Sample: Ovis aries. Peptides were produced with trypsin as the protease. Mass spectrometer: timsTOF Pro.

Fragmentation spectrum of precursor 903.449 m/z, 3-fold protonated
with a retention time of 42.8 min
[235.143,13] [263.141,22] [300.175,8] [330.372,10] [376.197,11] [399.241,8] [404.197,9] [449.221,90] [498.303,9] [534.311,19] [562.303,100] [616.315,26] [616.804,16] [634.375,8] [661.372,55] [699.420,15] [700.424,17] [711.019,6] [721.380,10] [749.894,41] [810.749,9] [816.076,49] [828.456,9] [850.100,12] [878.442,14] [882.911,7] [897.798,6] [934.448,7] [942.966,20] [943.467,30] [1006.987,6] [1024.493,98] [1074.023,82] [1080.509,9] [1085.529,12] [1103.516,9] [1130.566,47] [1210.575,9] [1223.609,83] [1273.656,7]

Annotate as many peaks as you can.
[(376.197, "y3"), (699.420, "y6"), (828.456, "y7"), (943.467, "y8"), (1103.516, "y9"), (616.315, "y10^2+"), (721.380, "y12^2+"), (749.894, "y13^2+"), (878.442, "y15^2+"), (942.966, "y16^2+"), (1024.493, "y17^2+"), (1074.023, "y18^2+"), (1130.566, "y19^2+"), (1223.609, "y20^2+"), (816.076, "y20^3+"), (263.141, "b2"), (449.221, "b3"), (562.303, "b4"), (661.372, "b5"), (1210.575, "b9"), (934.448, "y16-17^2+"), (235.143, "a2"), (534.311, "a4"), (399.241, "internal-VWL")]

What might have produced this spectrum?
YVWLVYEQEGPLKC[+57.0215]DEPILSNR 99%